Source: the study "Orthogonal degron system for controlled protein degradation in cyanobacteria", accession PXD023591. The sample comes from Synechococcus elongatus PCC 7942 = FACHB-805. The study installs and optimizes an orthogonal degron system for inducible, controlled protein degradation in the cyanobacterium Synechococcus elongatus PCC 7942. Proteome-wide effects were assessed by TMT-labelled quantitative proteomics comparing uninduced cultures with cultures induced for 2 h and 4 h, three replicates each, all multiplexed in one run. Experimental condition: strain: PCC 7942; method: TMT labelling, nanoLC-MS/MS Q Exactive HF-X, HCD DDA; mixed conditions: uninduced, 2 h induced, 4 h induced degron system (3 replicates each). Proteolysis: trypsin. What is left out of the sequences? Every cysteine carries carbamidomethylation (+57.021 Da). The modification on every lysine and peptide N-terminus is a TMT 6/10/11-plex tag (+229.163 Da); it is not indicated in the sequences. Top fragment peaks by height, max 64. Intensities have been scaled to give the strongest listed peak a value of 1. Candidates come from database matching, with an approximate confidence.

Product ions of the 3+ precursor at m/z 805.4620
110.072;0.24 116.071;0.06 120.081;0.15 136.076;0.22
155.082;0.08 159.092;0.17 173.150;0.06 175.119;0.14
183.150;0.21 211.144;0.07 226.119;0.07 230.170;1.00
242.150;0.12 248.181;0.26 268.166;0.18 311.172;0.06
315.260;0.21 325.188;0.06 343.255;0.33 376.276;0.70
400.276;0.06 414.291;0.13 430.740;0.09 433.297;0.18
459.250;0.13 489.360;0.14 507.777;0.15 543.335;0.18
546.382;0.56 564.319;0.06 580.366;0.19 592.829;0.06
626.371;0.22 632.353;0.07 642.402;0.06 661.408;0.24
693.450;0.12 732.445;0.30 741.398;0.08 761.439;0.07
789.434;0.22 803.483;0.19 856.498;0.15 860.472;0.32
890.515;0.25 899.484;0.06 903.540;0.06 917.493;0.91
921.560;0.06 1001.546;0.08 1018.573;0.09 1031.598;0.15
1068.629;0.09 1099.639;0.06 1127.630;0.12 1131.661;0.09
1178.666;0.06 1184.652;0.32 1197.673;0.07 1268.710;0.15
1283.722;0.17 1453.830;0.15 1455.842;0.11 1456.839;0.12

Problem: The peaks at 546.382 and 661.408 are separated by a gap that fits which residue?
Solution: Gap 115.026: aspartate (D), residue mass 115.027.

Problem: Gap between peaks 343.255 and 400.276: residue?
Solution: The difference is 57.021, which corresponds to glycine (G), residue mass 57.021.

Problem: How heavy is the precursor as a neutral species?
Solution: The value is 2413.364 Da, the product of (m/z − 1.00728) and 3.

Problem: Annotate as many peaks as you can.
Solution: immonium Y 136.076 | internal-GP 155.082 | internal-PL-CO 183.150 | internal-PL 211.144 | internal-AGP 226.119 | tag ion 230.170 | internal-LQ 242.150 | internal-GPL 268.166 | a1 315.260 | internal-GPLG 325.188 | b1 343.255 | y1 376.276 | b2 400.276 | y2 489.360 | y3 546.382 | b4 626.371 | y4 661.408 | y5 732.445 | a5 761.439 | b5 789.434 | y6 803.483 | b6 860.472 | y7 890.515 | b7-H2O 899.484 | b7 917.493 | y8-NH3 1001.546 | y8 1018.573 | a9 1099.639 | b9 1127.630 | y9 1131.661 | b10 1184.652 | b11 1283.722

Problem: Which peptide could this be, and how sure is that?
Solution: IGPEYAGPLGVLQSAADGLK, probability 0.99
Probable second peptide in the scan: IAEFDILFGK [z=2] - b2 414.291 | y2 433.297 | b3 543.335 | y3 580.366 | y4 693.450 | y6 921.560 | b7 1031.598 | y7 1068.629 | b8 1178.666 | y8 1197.673 | y9 1268.710